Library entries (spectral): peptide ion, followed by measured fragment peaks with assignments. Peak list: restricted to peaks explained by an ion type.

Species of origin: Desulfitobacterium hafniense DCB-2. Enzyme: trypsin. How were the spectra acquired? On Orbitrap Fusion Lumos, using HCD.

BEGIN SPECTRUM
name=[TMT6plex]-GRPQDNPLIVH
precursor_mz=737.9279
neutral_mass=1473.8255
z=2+
m/z              intensité (%)    attribution
==================================================
110.072          36               H immonium
156.078          100              y1
237.136          7                y2-H2O
255.148          25               y2
392.223          26               b5++
443.297          12               b2
449.245          27               b6++
489.258          7                b7-NH3++
497.772          59               b7++
554.315          50               b8++
610.858          28               b9++
766.415          11               b5-NH3
783.438          43               b5
880.455          23               b6-NH3
897.482          22               b6
1079.625         37               a8
1107.621         36               b8
1192.711         57               a9
1203.678         7                b9-NH3
1220.701         17               b9
1291.777         38               a10
1319.765         9                b10
END SPECTRUM
Confidence: 99%

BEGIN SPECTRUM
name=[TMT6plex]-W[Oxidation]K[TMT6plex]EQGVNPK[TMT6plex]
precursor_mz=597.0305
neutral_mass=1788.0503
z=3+
m/z              intensité (%)    attribution
==================================================
230.172          100              tag ion
376.280          35               y1
432.250          13               b1
459.782          10               b3++
473.334          75               y2
523.811          14               b4++
552.322          23               b5++
587.378          12               y3
591.357          8                p-NH3+++
591.690          11               p-NH3+++ M+1
601.857          7                b6++
602.358          9                b6++ M+1
658.879          21               b7++
686.448          7                y4
743.470          10               y5
871.529          7                y6
890.558          6                a3
918.554          6                b3
1103.636         12               b5
1316.749         10               b7
END SPECTRUM
Confidence: 90%

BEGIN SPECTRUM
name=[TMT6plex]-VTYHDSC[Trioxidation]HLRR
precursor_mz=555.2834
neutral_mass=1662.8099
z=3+
m/z              intensité (%)    attribution
==================================================
110.072          100              H immonium
112.088          5                R-NH3 immonium
136.077          14               Y immonium
157.110          6                y1-H2O
158.094          4                y1-NH3
175.121          74               y1
222.658          18               y3++
230.172          21               tag ion
253.096          10               internal HD
270.195          6                internal LR
282.674          9                y4-NH3++
289.063          5                internal C[Trioxidation]H
291.188          55               y4++
301.246          14               a1
314.196          17               y2-NH3
329.242          25               b1
331.223          10               y2
365.711          9                b4++
366.686          5                y5++
402.294          4                a2
407.255          8                internal HLR
410.202          4                y6++
410.703          4                y6++ M+1
412.279          5                b2-H2O
423.225          20               b5++
427.281          26               y3-NH3
430.290          54               b2
444.308          10               y3
457.736          4                b6-H2O++
466.741          20               b6++
536.246          4                y8++
564.341          21               y4-NH3
565.358          16               a3
575.344          9                b3-H2O
593.354          59               b3
702.421          4                a4
730.414          7                b4
732.362          11               y5
819.394          19               y6
845.441          18               b5
932.474          11               b6
934.421          15               y7
END SPECTRUM
Confidence: 90%

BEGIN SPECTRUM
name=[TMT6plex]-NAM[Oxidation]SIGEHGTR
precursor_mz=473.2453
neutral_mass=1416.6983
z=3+
m/z              intensité (%)    attribution
==================================================
102.056          5                E immonium
110.072          37               H immonium
158.094          6                y1-NH3
159.078          4                internal GT
175.121          21               y1
195.090          10               internal HG
230.172          11               tag ion
235.629          32               y4++
249.101          4                internal EH-H2O
267.111          4                internal EH
276.169          4                y2
291.146          7                y5-H2O++
306.123          7                internal GEH-H2O
316.162          5                y3-NH3
316.221          10               a1
324.133          10               internal GEH
328.662          11               y6++
333.191          47               y3
344.217          27               b1
381.155          5                internal GEHG
385.205          4                y7++
387.259          15               a2
415.254          81               b2
451.912          5                p-CH4SO+++
452.245          8                y4-H2O
453.225          7                y4-NH3
470.251          49               y4
498.292          29               b3-CH4SO
562.291          35               b3
585.325          39               b4-CH4SO
599.295          11               y5
621.328          9                a4
631.313          9                b4-H2O
638.306          7                y6-H2O
639.291          4                y6-NH3
649.323          31               b4
656.317          100              y6
755.431          9                b6-CH4SO
769.401          11               y7
856.433          12               y8
884.475          7                b7-CH4SO
END SPECTRUM
Confidence: 99%